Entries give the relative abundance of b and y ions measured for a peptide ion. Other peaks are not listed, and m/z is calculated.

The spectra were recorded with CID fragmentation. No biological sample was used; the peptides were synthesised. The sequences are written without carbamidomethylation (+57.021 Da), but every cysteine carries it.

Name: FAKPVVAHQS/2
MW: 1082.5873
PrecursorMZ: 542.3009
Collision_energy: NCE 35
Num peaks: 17
219.11 3 b2
234.11 6 y2
347.21 9 b3
369.20 2 y7++
371.17 10 y3
425.75 5 b8++
433.25 33 y8++
442.20 23 y4
444.26 1 b4
468.77 5 y9++
489.78 82 b9++
640.34 3 y6
642.40 9 b6
713.43 8 b7
737.39 100 y7
850.49 22 b8
865.49 4 y8

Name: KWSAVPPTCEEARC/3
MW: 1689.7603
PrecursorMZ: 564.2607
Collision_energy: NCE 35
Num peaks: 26
179.05 7 y1
315.18 3 b2
332.64 1 y5++
335.15 8 y2
406.19 19 y3
412.65 8 y6++
434.24 4 b8++
463.18 4 y7++
473.25 4 b4
511.71 28 y8++
514.26 8 b9++
535.23 15 y4
572.32 100 b5
578.78 4 b10++
609.77 1 y10++
643.30 9 b11++
664.27 14 y5
669.37 5 b6
678.82 8 b12++
688.80 1 y12++
756.87 43 b13++
781.84 3 y13++
824.30 7 y6
867.47 3 b8
925.35 7 y7
1022.40 7 y8

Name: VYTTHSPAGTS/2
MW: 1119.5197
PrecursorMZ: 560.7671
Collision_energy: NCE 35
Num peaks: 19
207.10 8 y2
263.14 15 b2
264.12 5 y3
364.19 5 b3
429.21 8 b8++
432.21 10 y5
457.72 5 b9++
465.23 5 b4
508.25 100 b10++
511.23 8 y10++
519.24 10 y6
602.29 8 b5
656.30 2 y7
689.33 10 b6
757.35 10 y8
857.42 35 b8
858.40 80 y9
914.44 27 b9
1015.48 5 b10

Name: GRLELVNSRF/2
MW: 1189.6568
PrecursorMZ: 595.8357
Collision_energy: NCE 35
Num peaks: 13
214.13 17 b2
409.22 17 y3
456.26 67 b4
513.30 100 b9++
567.32 17 y9++
569.34 42 b5
622.33 50 y5
668.41 58 b6
735.41 100 y6
782.45 42 b7
864.46 42 y7
869.48 17 b8
977.54 67 y8

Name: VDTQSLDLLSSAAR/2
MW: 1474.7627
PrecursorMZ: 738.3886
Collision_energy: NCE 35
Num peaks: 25
246.16 6 y2
316.15 3 b3
317.19 11 y3
404.23 38 y4
444.21 5 b4
473.27 3 y9++
491.26 100 y5
531.24 6 b5
580.82 5 y11++
604.34 51 y6
631.34 35 y12++
644.33 15 b6
717.43 27 y7
759.35 9 b7
832.45 83 y8
872.44 16 b8
945.54 32 y9
985.52 41 b9
1032.57 55 y10
1072.55 11 b10
1159.58 2 b11
1160.63 8 y11
1230.62 3 b12
1261.67 3 y12
1301.66 4 b13

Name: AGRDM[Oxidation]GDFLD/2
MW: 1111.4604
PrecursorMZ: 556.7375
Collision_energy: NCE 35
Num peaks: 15
247.13 8 y2
285.17 2 b3
394.20 6 y3
400.19 3 b4
433.68 15 b8++
490.22 100 b9++
492.71 2 y8++
509.22 3 y4
521.22 7 y9++
547.23 24 b5
604.25 2 b6
713.28 3 y6
719.28 16 b7
866.35 34 b8
979.43 4 b9

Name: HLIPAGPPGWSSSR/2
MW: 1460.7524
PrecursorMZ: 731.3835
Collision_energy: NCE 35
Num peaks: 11
251.15 16 b2
364.23 21 b3
532.32 2 b5
549.77 5 y11++
589.35 3 b6
606.31 13 y12++
873.42 7 y8
930.44 4 y9
1001.48 2 y10
1098.53 100 y11
1211.62 18 y12

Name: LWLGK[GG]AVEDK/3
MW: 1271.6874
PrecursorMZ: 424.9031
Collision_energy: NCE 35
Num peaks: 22
131.57 1 y2++
147.11 3 y1
245.63 3 y4++
262.14 12 y2
281.15 2 y5++
300.17 61 b2
356.71 17 b5++
391.18 20 y3
392.23 17 b6++
402.22 9 y6++
413.25 17 b3
430.73 3 y7++
441.76 9 b7++
470.28 6 b4
487.27 100 y8++
490.25 23 y4
506.28 2 b8++
561.29 25 y5
563.80 3 b9++
580.31 32 y9++
712.41 4 b5
783.45 3 b6

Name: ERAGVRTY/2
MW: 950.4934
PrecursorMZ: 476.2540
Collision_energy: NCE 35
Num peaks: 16
182.08 15 y1
257.14 2 b5++
283.13 7 y2
286.15 8 b2
333.68 5 y6++
335.19 14 b6++
357.19 2 b3
385.72 24 b7++
411.73 100 y7++
414.21 3 b4
439.23 11 y3
513.28 4 b5
538.30 3 y4
595.32 10 y5
666.36 32 y6
770.43 8 b7

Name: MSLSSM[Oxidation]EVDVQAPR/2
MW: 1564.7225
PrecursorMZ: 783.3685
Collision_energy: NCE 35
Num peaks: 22
272.17 33 y2
343.21 67 y3
419.20 3 b4
471.27 90 y4
506.23 3 b5
570.34 60 y5
574.27 7 y10++
617.79 7 y11++
653.26 10 b6
674.33 33 y12++
685.36 100 y6
717.85 10 y13++
881.37 17 b8
913.47 33 y8
996.40 30 b9
1060.51 23 y9
1095.47 30 b10
1147.54 33 y10
1223.53 47 b11
1234.57 27 y11
1294.57 40 b12
1391.62 3 b13

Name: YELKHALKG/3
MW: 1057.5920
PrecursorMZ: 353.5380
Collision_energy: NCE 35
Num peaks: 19
159.11 1 y3++
194.63 3 y4++
204.13 7 y2
263.16 42 y5++
267.65 4 b4++
293.11 42 b2
317.22 12 y3
327.21 40 y6++
336.18 36 b5++
371.70 3 b6++
383.75 100 y7++
388.26 30 y4
406.20 5 b3
428.24 4 b7++
448.27 31 y8++
492.29 12 b8++
525.31 19 y5
534.29 2 b4
653.41 2 y6

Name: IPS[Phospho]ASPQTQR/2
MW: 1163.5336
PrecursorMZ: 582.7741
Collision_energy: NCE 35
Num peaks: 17
175.12 2 y1
211.14 4 b2
303.18 3 y2
315.17 7 y5++
378.14 2 b3
404.23 7 y3
449.18 4 b4
477.71 26 y8++
526.23 100 y9++
532.28 4 y4
536.21 7 b5
629.34 36 y5
716.37 12 y6
761.32 5 b7
787.41 7 y7
954.40 9 y8
990.43 2 b9

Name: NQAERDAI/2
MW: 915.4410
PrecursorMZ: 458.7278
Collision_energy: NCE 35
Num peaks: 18
132.10 5 y1
203.14 2 y2
243.11 54 b2
300.15 1 b5++
314.15 12 b3
318.17 1 y3
337.68 4 y6++
357.66 4 b6++
393.18 57 b7++
401.71 59 y7++
443.19 5 b4
474.27 8 y4
599.29 4 b5
603.31 23 y5
674.35 100 y6
714.32 5 b6
785.35 25 b7
802.41 3 y7